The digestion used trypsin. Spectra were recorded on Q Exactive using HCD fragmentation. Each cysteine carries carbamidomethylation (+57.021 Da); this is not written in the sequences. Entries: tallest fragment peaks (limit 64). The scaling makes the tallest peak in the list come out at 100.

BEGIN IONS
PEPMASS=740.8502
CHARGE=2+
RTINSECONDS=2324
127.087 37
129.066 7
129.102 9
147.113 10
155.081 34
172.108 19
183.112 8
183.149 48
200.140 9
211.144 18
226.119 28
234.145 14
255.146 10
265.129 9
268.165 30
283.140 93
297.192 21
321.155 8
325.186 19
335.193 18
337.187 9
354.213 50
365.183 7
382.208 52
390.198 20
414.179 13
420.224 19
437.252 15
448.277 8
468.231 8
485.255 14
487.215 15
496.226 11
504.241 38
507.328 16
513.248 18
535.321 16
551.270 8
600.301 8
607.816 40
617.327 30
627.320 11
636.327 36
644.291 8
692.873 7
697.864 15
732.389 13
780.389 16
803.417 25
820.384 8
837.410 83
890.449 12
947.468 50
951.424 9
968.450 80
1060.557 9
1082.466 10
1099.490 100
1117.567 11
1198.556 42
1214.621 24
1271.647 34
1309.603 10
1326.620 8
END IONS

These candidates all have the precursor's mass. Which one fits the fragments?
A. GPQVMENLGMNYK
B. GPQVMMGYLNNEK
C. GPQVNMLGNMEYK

B; GPQVMMGYLNNEK.

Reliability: very strong, 99%
Peak labels: 127.087 -> a2 | 129.102 -> y1-H2O | 147.113 -> y1 | 155.081 -> b2 | 226.119 -> int. PQ | 255.146 -> a3 | 265.129 -> b3-H2O | 283.140 -> b3 | 325.186 -> int. PQV | 354.213 -> a4 | 365.183 -> b4-NH3 | 382.208 -> b4 | 390.198 -> y3 | 485.255 -> a5 | 487.215 -> y4-NH3 | 496.226 -> b5-NH3 | 504.241 -> y4 | 513.248 -> b5 | 600.301 -> y5-NH3 | 617.327 -> y5 | 644.291 -> b6 | 780.389 -> y6 | 820.384 -> y7-NH3 | 837.410 -> y7 | 951.424 -> y8-NH3 | 968.450 -> y8 | 1082.466 -> y9-NH3 | 1099.490 -> y9 | 1198.556 -> y10 | 1326.620 -> y11